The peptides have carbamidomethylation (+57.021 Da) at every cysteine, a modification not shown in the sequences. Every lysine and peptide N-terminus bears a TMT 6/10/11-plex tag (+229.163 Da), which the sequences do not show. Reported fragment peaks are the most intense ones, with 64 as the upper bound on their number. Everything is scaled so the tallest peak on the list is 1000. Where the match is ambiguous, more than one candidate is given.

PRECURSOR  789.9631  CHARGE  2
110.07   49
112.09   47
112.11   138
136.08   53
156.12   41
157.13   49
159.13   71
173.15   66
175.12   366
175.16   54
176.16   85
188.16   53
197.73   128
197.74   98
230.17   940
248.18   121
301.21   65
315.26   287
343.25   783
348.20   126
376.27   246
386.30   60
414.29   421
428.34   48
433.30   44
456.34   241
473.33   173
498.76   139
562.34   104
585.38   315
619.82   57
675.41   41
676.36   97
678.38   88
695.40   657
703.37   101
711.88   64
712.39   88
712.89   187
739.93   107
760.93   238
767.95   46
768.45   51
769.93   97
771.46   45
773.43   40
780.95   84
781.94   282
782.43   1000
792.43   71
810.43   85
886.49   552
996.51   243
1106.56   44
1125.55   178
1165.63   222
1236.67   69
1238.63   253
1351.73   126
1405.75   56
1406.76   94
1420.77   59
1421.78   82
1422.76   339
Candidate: LAPYLTEGEK
Confidence in the match: 99%
PTMs: only the fixed ones
Molecular formula: C67[13C]8H121N13[15N]2O21
Precursor error: +2.9 ppm
Matched intensity: 30%
Cleavages seen: 5 of 9
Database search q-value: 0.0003
Organism: Oceanidesulfovibrio marinus
Measured neutral mass: 1577.912 Da
Assignments: 136.08: immonium Y; 230.17: whole tag; 315.26: a1; 343.25: b1; 376.27: y1; 386.30: a2; 414.29: b2; 562.34: y3; 780.95: precursor-18^2+; 792.43: y5; 1165.63: y8; 1236.67: y9

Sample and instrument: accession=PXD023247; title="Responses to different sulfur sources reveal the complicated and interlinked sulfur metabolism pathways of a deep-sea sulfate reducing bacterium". Species sampled: Oceanidesulfovibrio marinus. Sample details: run type: fraction series; strain: CS1; material: cells. Digestion was done with trypsin. Spectra from Q Exactive Plus, fragmentation method HCD.